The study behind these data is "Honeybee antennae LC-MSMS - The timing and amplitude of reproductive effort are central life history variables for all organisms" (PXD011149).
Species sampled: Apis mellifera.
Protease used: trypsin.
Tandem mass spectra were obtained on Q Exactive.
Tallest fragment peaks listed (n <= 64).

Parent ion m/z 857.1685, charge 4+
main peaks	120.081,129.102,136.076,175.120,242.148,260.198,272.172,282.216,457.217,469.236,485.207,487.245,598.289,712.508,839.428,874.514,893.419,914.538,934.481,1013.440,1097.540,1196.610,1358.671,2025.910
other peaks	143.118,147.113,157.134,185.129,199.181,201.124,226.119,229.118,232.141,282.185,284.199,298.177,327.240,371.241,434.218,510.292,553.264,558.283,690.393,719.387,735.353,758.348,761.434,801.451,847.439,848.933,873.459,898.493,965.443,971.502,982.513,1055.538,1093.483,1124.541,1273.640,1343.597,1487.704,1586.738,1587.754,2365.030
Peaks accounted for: Imm-Y = 136.076, y1 = 175.120, int. ALV = 284.199, y3 = 434.218, int. PDIAL = 510.292, int. PPDDK = 553.264, y6 = 735.353, b7 = 801.451, y8 = 893.419, b8 = 914.538, y18(2+) = 1013.440, y19(2+) = 1093.483, b27-H2O(2+) = 1487.704, y18 = 2025.910
Top candidate: YLKPDIALVQVC[Carbamidomethyl]PPDDKGYC[Carbamidomethyl]SLGTSVDC[Carbamidomethyl]VR (0.90)
Formula: C148H237N39O48S3
Intensity explained: 26%
Bond coverage: 8 of 29
Protein: Uncharacterized protein LOC409180 isoform X1 (LOC409180, A0A7M7IMH5)
Protein positions: 157-186
Protein's organism: Apis mellifera
Order not fixed by the main ion series: Y1-A7, V9-V11, P13-L22, G23-T24, S25-D27, C28-V29
Further peaks fit a co-eluting peptide: IDSLGLGSTLDSNVVYSQNSFVPR (3+), giving b2 = 229.118, y2 = 272.172, y3 = 371.241, y6 = 719.387, y8 = 934.481, y9 = 1097.540, y10 = 1196.610, b13 = 1273.640